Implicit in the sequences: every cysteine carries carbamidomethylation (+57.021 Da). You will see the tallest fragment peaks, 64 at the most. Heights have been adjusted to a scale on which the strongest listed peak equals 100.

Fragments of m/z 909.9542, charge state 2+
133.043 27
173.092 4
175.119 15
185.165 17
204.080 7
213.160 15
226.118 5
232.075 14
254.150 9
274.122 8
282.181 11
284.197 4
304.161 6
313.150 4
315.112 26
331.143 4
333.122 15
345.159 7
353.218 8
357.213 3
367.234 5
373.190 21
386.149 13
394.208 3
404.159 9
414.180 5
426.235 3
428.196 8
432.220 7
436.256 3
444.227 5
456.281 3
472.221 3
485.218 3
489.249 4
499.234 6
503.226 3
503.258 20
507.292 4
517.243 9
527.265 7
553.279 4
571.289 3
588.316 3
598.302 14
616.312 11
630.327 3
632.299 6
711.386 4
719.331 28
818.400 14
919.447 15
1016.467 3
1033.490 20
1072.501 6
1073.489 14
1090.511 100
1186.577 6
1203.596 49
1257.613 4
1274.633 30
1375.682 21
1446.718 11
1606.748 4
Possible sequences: {"VLCATALGNTVSEAQER": "very high, 99%"}
PTMs: only the fixed ones | Molecular formula: C74H127N23O28S | Backbone bonds with an ion: 15 of 16 | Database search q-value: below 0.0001 | Source protein: Phosphoribosylamine--glycine ligase (purD, B6ENA9)
Annotation: 175.119 y1, 304.161 y2, 432.220 y3, 503.258 y4, 632.299 y5, 719.331 y6, 818.400 y7, 919.447 y8, 1033.490 y9, 517.243 y9^2, 1090.511 y10, 1203.596 y11, 1274.633 y12, 1375.682 y13, 1446.718 y14, 1606.748 y15, 213.160 b2, 373.190 b3, 444.227 b4, 616.312 b6, 1016.467 y9-NH3, 1072.501 y10-H2O, 1073.489 y10-NH3, 1186.577 y11-NH3, 1257.613 y12-NH3, 527.265 b5-H2O, 598.302 b6-H2O, 711.386 b7-H2O, 185.165 a2, 588.316 a6, 173.092 int. AT, 204.080 int. CA-CO, 232.075 int. CA, 274.122 int. LC, 315.112 int. CAT-H2O, 333.122 int. CAT, 345.159 int. LCA, 357.213 int. ATAL, 404.159 int. CATA, 133.043 Imm-C(cam)

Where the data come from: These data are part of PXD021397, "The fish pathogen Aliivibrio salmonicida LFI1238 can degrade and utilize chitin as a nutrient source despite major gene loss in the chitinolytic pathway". Source species: Aliivibrio salmonicida LFI1238. The sample: strain: LFI1238; medium: minimal medium with 1% beta-chitin as sole carbon source; time: mid-exponential phase. Digestion protease: trypsin. The fragmentation method was HCD, and the measurements were made on Q Exactive.